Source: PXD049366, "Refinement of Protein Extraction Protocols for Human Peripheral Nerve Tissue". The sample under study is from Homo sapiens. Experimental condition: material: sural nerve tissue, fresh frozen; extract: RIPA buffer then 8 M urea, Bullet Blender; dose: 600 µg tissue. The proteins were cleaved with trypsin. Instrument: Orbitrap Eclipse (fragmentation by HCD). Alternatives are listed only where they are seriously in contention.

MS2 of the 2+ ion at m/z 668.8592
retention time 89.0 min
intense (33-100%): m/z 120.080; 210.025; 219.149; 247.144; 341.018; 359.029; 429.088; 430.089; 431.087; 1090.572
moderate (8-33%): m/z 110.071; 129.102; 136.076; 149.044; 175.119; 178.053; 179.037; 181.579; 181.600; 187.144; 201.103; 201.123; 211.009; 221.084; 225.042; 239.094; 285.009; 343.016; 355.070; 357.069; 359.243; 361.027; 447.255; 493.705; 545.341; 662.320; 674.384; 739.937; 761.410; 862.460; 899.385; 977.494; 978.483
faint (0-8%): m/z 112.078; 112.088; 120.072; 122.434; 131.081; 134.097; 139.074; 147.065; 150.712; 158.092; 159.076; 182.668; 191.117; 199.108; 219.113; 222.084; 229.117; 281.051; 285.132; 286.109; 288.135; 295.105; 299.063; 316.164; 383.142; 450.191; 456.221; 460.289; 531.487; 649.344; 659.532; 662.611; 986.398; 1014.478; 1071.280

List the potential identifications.
FVLDTSESVALR (99%)

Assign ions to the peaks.
112.088 (Imm-R-17); 120.080 (Imm-F); 158.092 (y1-17); 175.119 (y1); 219.149 (a2); 247.144 (b2); 359.243 (y3); 545.341 (y5); 674.384 (y6); 761.410 (y7); 862.460 (y8); 977.494 (y9); 978.483 (b9); 1090.572 (y10)

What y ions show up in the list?
y1, y3, y5, y6, y7, y8, y9 and y10.